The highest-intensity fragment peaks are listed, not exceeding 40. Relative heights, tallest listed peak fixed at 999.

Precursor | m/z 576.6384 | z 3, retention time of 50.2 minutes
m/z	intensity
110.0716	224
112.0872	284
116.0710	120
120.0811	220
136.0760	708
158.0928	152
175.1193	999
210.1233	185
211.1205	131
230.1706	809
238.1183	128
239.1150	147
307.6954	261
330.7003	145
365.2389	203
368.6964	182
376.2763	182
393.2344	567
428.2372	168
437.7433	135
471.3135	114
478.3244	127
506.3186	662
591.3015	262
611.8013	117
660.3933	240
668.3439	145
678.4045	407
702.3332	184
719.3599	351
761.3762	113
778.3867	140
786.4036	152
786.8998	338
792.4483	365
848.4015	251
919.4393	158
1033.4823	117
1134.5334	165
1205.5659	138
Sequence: (+229.16)-YLATNAEQYNRR, very high, 99%
Molecular formula: C72[13C]4H119N22[15N]O23
Theoretical neutral mass: 1726.8954 Da
Explained intensity: 72%
Taxon: Drosophila melanogaster
Precursor neutral mass: 1726.893 Da
Order not shown by the fragments: A3-T4, A6-E7, Q8-R11
Identified fragments: imm R-NH3 at 112.0872, imm Y at 136.0760, y1-NH3 at 158.0928, y1 at 175.1193, intact tag at 230.1706, a1 at 365.2389, y5++ at 368.6964, b1 at 393.2344, y3-NH3 at 428.2372, a2 at 478.3244, b2 at 506.3186, y4-NH3 at 591.3015, y10++ at 611.8013, b4-H2O at 660.3933, y11++ at 668.3439, b4 at 678.4045, y5-NH3 at 719.3599, b5 at 792.4483, y6-NH3 at 848.4015, y7-NH3 at 919.4393, y8-NH3 at 1033.4823, y9-NH3 at 1134.5334, y10-NH3 at 1205.5659

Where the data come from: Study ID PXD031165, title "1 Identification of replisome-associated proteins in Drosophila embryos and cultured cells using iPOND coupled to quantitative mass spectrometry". The biological source of the sample is Drosophila melanogaster. The sample: extract: iPOND streptavidin pull-down of EdU-labelled nascent chromatin; multiplexed conditions: EdU pulse and thymidine chase replicates. Enzyme used for proteolysis: trypsin. Fragmentation by HCD.